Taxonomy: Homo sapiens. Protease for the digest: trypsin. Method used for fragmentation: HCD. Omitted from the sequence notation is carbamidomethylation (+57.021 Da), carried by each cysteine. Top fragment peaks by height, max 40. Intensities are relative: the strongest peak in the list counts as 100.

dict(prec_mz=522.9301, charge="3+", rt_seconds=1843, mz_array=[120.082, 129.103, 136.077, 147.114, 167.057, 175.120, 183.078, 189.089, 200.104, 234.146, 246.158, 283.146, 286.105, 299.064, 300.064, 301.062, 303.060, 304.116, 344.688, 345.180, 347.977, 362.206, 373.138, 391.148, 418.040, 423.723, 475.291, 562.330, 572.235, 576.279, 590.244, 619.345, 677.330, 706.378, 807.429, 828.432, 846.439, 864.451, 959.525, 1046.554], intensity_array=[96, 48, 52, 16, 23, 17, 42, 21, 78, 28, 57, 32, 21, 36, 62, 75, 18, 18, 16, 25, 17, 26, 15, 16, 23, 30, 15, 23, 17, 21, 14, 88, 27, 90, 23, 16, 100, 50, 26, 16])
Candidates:
- AQSTDSLGTSGSLQSK 0.99
Calculated monoisotopic mass: 1565.7533 Da
Precursor error: +9.7 ppm
Matched intensity: 57%
Cleavages seen: 10 of 15
From protein: Rab GTPase-binding effector protein 1 (RABEP1, Q15276)
Protein's organism: Homo sapiens
Measured neutral mass: 1565.768 Da
Fragment annotation:
* 129.10 = y1-H2O
* 147.11 = y1
* 183.08 = b2-NH3
* 189.09 = internal-ST
* 200.10 = b2
* 234.15 = y2
* 286.11 = internal-STD-H2O
* 304.12 = internal-STD
* 344.69 = y7-H2O++
* 345.18 = y3-NH3
* 362.21 = y3
* 391.15 = internal-STDS
* 423.72 = y9-H2O++
* 475.29 = y4
* 572.24 = b6-H2O
* 590.24 = b6
* 619.35 = y6
* 706.38 = y7
* 807.43 = y8
* 846.44 = y9-H2O
* 864.45 = y9
* 959.53 = y10-H2O
* 1046.55 = y11-H2O